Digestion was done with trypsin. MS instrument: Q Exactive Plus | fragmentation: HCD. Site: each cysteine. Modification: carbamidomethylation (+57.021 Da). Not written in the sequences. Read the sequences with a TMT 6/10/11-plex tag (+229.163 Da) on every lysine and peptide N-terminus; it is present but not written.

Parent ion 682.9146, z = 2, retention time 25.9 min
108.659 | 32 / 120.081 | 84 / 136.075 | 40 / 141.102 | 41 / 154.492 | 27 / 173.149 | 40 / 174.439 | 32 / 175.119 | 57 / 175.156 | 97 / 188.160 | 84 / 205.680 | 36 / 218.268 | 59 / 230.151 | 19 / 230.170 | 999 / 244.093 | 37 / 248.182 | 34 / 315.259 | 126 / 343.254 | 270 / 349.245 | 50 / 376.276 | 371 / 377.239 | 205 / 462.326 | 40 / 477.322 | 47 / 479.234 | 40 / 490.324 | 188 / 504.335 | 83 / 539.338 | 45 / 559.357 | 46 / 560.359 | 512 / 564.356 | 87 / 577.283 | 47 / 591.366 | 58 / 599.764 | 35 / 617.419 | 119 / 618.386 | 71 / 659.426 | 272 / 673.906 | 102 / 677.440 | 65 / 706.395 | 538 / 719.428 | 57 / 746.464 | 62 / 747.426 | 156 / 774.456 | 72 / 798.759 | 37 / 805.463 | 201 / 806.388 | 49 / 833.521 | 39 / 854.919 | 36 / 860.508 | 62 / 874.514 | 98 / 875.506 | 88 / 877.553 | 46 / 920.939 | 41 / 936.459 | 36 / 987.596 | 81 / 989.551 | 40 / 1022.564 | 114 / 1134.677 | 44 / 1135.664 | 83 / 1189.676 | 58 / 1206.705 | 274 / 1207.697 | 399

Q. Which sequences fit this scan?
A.
1. LFTDVPSK - 99%

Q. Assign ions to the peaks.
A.
230.170  cleaved tag
706.395  b4
560.359  y3
376.276  y1
659.426  y4
343.254  b1
805.463  b5
490.324  b2
315.259  a1
1022.564  y7
673.906  prec-H2O++
875.506  y6
120.081  immonium F
774.456  y5
591.366  b3
462.326  a2
989.551  b7

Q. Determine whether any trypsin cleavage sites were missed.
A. No missed sites.

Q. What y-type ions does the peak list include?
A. y1, y3, y4, y5, y6 and y7.

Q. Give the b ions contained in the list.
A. b1, b2, b3, b4, b5 and b7.

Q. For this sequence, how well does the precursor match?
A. A theoretical m/z of 682.9131 puts the error at +2.2 ppm.